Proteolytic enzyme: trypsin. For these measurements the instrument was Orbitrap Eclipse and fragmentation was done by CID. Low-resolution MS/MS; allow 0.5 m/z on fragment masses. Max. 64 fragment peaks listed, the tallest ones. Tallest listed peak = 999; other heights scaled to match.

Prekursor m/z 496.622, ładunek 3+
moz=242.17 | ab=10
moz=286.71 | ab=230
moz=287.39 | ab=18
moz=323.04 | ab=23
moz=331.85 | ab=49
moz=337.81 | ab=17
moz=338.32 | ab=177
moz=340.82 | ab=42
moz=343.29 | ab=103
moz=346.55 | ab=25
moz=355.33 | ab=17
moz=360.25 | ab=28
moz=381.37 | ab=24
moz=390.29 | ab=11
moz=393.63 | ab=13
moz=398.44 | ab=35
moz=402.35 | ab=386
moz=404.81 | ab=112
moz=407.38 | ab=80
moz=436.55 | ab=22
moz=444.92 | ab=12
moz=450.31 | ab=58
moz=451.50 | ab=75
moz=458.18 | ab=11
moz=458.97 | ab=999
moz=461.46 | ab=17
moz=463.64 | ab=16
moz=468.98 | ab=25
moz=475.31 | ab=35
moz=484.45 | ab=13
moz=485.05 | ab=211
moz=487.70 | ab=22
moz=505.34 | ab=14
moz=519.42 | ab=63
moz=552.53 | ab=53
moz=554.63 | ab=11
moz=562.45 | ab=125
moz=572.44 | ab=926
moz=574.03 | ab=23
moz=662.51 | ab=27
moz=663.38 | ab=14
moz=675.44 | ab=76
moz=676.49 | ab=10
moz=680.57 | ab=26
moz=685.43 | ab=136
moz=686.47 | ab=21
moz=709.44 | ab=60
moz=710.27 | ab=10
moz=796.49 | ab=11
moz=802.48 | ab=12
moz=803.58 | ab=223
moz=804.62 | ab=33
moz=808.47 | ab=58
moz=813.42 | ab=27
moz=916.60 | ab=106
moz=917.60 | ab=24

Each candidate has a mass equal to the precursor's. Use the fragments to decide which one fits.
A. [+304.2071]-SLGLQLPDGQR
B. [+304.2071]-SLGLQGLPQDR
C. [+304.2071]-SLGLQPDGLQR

Choose A, [+304.2071]-SLGLQLPDGQR. b and y ions matched to peaks: 14 for A, 9 for B and 9 for C.

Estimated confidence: 99%
Assigned peaks:
y5^2: 286.71
b4^2: 338.32
y6^2 or y3-NH3: 343.29
y3: 360.25
b5^2: 402.35
y7^2: 407.38
b6^2: 458.97
y4: 475.31
b3: 562.45
y5: 572.44
b4: 675.44
b4 iso1: 676.49
y6: 685.43
y6 iso1: 686.47
b5: 803.58
b5 iso1: 804.62
y7: 813.42
b6: 916.60
b6 iso1: 917.60